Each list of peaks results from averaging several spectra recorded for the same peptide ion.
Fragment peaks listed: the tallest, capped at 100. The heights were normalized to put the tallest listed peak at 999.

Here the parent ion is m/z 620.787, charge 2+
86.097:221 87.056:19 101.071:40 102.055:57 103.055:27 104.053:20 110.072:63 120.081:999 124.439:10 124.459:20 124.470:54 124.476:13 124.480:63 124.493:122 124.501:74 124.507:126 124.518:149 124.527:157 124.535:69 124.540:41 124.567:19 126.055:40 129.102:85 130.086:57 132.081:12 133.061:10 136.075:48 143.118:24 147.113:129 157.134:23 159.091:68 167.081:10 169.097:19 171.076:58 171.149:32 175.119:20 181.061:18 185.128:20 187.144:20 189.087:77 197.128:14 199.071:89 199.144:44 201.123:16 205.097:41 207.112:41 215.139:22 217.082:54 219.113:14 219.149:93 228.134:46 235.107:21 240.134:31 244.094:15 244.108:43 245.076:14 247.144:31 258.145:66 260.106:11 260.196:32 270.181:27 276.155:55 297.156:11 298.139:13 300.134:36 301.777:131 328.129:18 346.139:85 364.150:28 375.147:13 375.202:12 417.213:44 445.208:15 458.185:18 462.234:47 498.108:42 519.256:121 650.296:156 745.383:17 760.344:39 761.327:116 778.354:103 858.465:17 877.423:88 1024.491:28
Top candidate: ESFVQMGWEK 0.99
Calculated mass: 1239.5594 Da
Explained intensity: 57%
Species: Escherichia coli
Identified fragments: 147.11 y(1); 276.16 y(2); 462.23 y(3); 519.26 y(4); 650.30 y(5); 778.35 y(6); 877.42 y(7); 1024.49 y(8); 217.08 b(2); 364.15 b(3); 129.10 y(1)-H2O; 130.09 y(1)-NH3; 258.15 y(2)-H2O; 760.34 y(6)-H2O; 199.07 b(2)-H2O; 346.14 b(3)-H2O; 445.21 b(4)-H2O; 761.33 b(7)-H2O; 102.06 a(1); 189.09 a(2); 207.11 SF-CO internal; 219.15 FV-CO internal; 228.13 VQ internal; 235.11 SF internal; 244.11 GW internal; 247.14 FV internal; 260.11 QM internal; 375.15 MGW internal; 375.20 FVQ internal; 101.07 imm Q; 104.05 imm M; 120.08 imm F; 159.09 imm W

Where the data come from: Source organism: Escherichia coli. The technique used to fragment the peptides was HCD.